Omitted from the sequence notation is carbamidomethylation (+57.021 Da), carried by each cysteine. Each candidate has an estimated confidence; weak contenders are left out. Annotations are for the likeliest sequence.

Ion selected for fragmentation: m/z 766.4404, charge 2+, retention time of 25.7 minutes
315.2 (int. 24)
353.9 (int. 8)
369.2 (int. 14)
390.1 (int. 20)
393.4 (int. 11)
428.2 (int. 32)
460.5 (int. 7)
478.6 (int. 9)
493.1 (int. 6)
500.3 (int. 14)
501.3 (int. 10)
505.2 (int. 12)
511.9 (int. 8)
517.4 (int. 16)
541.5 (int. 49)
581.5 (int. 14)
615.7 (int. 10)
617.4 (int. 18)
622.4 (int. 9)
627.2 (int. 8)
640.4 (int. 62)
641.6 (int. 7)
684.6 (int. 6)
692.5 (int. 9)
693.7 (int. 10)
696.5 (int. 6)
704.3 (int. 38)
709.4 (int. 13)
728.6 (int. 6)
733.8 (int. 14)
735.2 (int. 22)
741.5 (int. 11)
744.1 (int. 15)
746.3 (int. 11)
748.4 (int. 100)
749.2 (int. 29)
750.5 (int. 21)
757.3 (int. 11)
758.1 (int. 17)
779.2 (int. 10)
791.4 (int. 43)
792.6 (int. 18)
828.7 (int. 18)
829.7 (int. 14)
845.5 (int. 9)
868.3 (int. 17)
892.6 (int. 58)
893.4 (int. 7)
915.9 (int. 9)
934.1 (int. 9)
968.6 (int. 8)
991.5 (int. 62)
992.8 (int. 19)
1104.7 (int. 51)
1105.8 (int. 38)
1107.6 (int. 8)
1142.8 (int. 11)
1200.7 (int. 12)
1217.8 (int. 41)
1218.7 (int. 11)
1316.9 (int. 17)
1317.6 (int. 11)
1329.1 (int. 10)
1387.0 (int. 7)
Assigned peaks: y4 (390.1) | y6 (617.4) | y7 (704.3) | y8 (791.4) | y9 (892.6) | y10 (991.5) | y11 (1104.7) | y12 (1217.8) | y13 (1316.9) | b3 (315.2) | b4 (428.2) | b5 (541.5) | b6 (640.4) | b7 (741.5) | b8 (828.7) | b11 (1142.8) | b14++ (693.7) | y5-H2O (500.3) | y12-NH3 (1200.7) | b6-H2O (622.4) | b14-H2O++ (684.6) | p-H2O++ (757.3) | b6 isotope (641.6) | y11 isotope (1105.8) | y12 isotope (1218.7)
Assignment: SKVILVTSSVQGEGK
Probability correct: 0.99
Also possible: none
Modifications: none | Molecular formula: C66H118N18O23 | Monoisotopic mass: 1530.8617 Da | Error: +3.0 ppm | Bonds covered: 10 of 14 | Protein: Capsular exopolysaccharide biosynthesis protein (H641_07747, U1F9K1) | Position in protein: 259-273 | Organism: Cutibacterium granulosum | Residues whose order the peaks leave open: S1-K2, V10-Q11, G12-G14

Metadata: Sample species: Cutibacterium granulosum DSM 20700. Proteins were subjected to digestion with trypsin. Measured on Orbitrap Fusion Lumos (CID). The fragment scans are low resolution (about ±0.5 m/z).